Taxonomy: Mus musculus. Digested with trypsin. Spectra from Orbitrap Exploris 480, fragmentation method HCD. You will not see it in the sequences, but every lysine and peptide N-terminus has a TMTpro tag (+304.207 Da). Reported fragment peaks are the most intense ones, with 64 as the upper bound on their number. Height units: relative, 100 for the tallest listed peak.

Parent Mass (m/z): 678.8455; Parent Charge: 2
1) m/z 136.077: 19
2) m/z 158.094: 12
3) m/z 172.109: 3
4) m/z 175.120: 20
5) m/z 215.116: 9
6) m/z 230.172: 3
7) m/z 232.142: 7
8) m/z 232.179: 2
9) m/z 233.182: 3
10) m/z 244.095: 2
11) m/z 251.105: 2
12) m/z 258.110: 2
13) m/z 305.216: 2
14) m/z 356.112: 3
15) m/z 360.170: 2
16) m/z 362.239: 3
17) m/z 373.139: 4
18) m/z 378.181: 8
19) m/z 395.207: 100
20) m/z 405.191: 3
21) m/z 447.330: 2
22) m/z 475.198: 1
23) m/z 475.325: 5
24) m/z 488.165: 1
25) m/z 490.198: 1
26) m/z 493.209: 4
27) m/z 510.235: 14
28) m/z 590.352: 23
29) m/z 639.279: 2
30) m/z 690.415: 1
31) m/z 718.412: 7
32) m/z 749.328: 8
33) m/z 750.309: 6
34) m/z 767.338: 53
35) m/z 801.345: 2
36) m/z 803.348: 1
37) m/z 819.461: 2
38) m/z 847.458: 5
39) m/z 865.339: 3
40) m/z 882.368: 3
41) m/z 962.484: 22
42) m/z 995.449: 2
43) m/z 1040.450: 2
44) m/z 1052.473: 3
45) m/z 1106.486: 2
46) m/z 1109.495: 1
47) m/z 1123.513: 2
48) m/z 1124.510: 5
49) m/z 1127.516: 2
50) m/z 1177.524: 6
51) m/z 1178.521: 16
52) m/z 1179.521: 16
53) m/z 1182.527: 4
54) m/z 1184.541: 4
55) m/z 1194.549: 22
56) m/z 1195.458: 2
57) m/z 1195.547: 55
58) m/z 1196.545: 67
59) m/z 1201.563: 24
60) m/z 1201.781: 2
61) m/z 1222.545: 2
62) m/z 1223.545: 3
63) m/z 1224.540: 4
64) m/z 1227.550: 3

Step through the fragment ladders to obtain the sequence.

The uncharged mass of the precursor at m/z 678.8455 (2+) is 1355.676 Da.

y series, reading in from the C-terminus, initial value water plus a proton (19.018):
y1 175.120: +156.102 = R
y2 232.142: +57.022 = G
y3 395.207: +163.065 = Y
y4 510.235: +115.028 = D
y5 639.279: +129.044 = E
y6 767.338: +128.059 = Q
y7 882.368: +115.030 = D
y8 995.449: +113.081 = L/I
Intact peptide (MH+) less the final y ion: 361.23 = G with the terminal +304.21

The b-ion series, read from the N-terminus, with a start of 1.007 (one proton):
b1 362.239: +361.232 = G with the terminal +304.21
b2 475.325: +113.086 = L/I
b3 590.352: +115.027 = D
b4 718.412: +128.060 = Q
b5 847.458: +129.046 = E
b6 962.484: +115.026 = D
Last b ion to MH+ minus water: 376.19 = an open gap

Spectrum assigned to GLDQEDYGR (calc. 1355.664 Da). These steps cannot tell L from I.

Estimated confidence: 99%
Ions assigned:
- 136.077: Y immonium
- 158.094: y1-NH3
- 175.120: y1
- 215.116: y2-NH3
- 232.142: y2
- 244.095: internal-DQ
- 258.110: internal-QE
- 305.216: intact tag
- 362.239: b1
- 373.139: internal-DQE
- 378.181: y3-NH3
- 395.207: y3
- 447.330: a2
- 475.325: b2
- 488.165: internal-DQED
- 493.209: y4-NH3
- 510.235: y4
- 590.352: b3
- 639.279: y5
- 690.415: a4
- 718.412: b4
- 749.328: y6-H2O
- 750.309: y6-NH3
- 767.338: y6
- 819.461: a5
- 847.458: b5
- 865.339: y7-NH3
- 882.368: y7
- 962.484: b6
- 995.449: y8